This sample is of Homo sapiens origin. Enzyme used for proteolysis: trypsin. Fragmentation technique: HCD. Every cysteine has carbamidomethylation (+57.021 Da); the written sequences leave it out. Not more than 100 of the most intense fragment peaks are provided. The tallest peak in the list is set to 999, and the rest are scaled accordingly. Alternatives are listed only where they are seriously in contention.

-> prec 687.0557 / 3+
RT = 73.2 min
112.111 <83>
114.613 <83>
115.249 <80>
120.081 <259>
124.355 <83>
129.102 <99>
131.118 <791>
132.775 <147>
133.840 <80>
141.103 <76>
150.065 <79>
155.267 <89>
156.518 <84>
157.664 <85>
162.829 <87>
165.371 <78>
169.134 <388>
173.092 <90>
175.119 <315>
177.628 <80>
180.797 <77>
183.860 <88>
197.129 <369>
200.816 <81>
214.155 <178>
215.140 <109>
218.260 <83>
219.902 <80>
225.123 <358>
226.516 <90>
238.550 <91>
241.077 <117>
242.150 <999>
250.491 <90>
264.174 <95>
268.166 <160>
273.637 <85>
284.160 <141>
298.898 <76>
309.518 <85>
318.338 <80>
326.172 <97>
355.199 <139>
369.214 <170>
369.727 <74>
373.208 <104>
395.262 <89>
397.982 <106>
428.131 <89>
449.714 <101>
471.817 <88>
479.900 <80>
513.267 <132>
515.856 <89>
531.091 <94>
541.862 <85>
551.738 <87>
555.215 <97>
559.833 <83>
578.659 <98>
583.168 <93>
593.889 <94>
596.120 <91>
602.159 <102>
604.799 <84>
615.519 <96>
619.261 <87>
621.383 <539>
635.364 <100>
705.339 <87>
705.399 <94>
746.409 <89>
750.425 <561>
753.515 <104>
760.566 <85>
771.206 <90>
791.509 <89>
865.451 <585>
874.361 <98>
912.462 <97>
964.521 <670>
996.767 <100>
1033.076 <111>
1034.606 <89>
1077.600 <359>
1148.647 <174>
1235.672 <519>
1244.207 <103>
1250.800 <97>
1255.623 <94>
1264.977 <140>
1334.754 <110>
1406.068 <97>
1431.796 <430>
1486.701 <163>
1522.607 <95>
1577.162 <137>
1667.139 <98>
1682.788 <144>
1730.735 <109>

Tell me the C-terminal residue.
Arginine, symbol R.

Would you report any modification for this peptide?
None to report.

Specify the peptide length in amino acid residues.
Length: 19 residues.

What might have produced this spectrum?
IQLTATPVSALVDEPVHIR
Match probability: 99%

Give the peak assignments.
175.119 (y1), 621.383 (y5), 750.425 (y6), 865.451 (y7), 964.521 (y8), 1077.600 (y9), 1148.647 (y10), 1235.672 (y11), 1334.754 (y12), 1431.796 (y13), 242.150 (b2), 225.123 (b2-NH3), 214.155 (a2), 284.160 (int. PVS), 326.172 (int. EPV), 355.199 (int. PVSA), 369.214 (int. ATPV)

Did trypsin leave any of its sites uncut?
Zero.

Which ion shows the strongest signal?
The signal at m/z 242.150 is annotated b2: the first 2 residues (IQ), charge 1+.

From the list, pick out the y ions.
y1, y5, y6, y7, y8, y9, y10, y11, y12 and y13.

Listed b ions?
b2.